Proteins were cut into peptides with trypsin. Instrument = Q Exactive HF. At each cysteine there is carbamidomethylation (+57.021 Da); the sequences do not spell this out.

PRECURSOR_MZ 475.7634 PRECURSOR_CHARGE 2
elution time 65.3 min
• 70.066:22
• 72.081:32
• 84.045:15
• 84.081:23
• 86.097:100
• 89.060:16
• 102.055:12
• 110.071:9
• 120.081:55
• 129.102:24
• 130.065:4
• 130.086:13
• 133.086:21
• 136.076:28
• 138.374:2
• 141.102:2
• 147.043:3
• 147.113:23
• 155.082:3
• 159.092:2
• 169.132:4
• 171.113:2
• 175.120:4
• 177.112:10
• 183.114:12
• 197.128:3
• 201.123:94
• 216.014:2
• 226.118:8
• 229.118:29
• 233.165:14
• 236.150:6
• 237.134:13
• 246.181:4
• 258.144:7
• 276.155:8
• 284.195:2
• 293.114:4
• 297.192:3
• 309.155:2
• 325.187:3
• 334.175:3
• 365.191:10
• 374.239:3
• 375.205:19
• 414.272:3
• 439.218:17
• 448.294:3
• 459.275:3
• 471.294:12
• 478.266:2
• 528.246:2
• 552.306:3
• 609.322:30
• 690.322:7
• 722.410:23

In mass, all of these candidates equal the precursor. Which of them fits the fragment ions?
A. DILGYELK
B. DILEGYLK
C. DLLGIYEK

C

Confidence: 99%
Assignments: 84.045 = immonium E-H2O, 84.081 = immonium K-NH3, 86.097 = immonium L/I, 102.055 = immonium E, 129.102 = y1-H2O, 130.086 = y1-NH3, 136.076 = immonium Y, 147.113 = y1, 171.113 = int LG, 201.123 = a2, 229.118 = b2, 258.144 = y2-H2O, 276.155 = y2, 284.195 = int LLG, 293.114 = int YE, 334.175 = int GIY, 439.218 = y3, 552.306 = y4, 609.322 = y5, 722.410 = y6